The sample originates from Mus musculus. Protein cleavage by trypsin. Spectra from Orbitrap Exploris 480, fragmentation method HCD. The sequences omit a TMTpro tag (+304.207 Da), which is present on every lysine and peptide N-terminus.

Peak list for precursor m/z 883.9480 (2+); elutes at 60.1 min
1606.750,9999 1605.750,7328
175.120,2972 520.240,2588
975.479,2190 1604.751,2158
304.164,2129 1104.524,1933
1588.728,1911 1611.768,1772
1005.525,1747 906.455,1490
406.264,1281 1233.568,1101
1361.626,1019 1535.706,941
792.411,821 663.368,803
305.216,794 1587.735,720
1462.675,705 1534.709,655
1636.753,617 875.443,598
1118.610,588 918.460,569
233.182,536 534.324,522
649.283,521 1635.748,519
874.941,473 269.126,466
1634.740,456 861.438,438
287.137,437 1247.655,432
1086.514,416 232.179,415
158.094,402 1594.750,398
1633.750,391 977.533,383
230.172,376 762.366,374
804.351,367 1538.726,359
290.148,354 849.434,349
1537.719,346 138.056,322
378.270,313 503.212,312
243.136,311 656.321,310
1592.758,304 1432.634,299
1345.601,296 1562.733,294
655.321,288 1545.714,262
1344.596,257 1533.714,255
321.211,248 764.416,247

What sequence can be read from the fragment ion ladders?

Precursor record: m/z 883.9480 | charge 2+ | neutral mass 1765.881 Da.

y ladder from the C-terminus, baseline water + proton = 19.018:
y1 175.120: +156.102 = R
y2 304.164: +129.044 = E
y4 520.240: +216.076 = a mass that would fit C + L/I, or D + T, or E + S
y5 649.283: +129.043 = E
y6 762.366: +113.083 = L/I
y7 861.438: +99.072 = V
y8 918.460: +57.022 = G
y9 975.479: +57.019 = G
y10 1104.524: +129.045 = E
y11 1233.568: +129.044 = E
y12 1361.626: +128.058 = Q
Gap between the last y ion and the whole peptide (MH+): 405.26 = T with the terminal +304.21

Beginning at a proton (1.007), read the b ions from the N-terminus:
b1 406.264: +405.257 = T with the terminal +304.21
b2 534.324: +128.060 = Q
b3 663.368: +129.044 = E
b4 792.411: +129.043 = E
b5 849.434: +57.023 = G
b6 906.455: +57.021 = G
b7 1005.525: +99.070 = V
b8 1118.610: +113.085 = L/I
b9 1247.655: +129.045 = E

Together the steps give TQEEGGVLE[gap 216.076]ER, with each open stretch written as its mass. Each L may be isoleucine.

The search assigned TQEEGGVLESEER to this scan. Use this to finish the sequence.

SE weighs 216.075, for the gap of 216.076.
Its calculated mass is 1765.865 Da, and the precursor gives 1765.881.

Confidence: high
Peak annotations: 175.12 -> y1, 520.24 -> y4, 975.48 -> y9, 304.16 -> y2, 1104.52 -> y10, 1005.53 -> b7, 906.46 -> b6, 406.26 -> b1, 1233.57 -> y11, 1361.63 -> y12, 792.41 -> b4, 663.37 -> b3, 305.22 -> whole tag, 875.44 -> parent-18^2+ M+1, 1118.61 -> b8, 918.46 -> y8, 534.32 -> b2, 649.28 -> y5, 874.94 -> parent-18^2+, 861.44 -> y7, 287.14 -> y2-17, 1247.66 -> b9, 1086.51 -> y10-18, 158.09 -> y1-17, 977.53 -> a7, 762.37 -> y6, 849.43 -> b5, 378.27 -> a1, 503.21 -> y4-17, 243.14 -> int. LE, 1345.60 -> y12-17 M+1, 1344.60 -> y12-17, 764.42 -> a4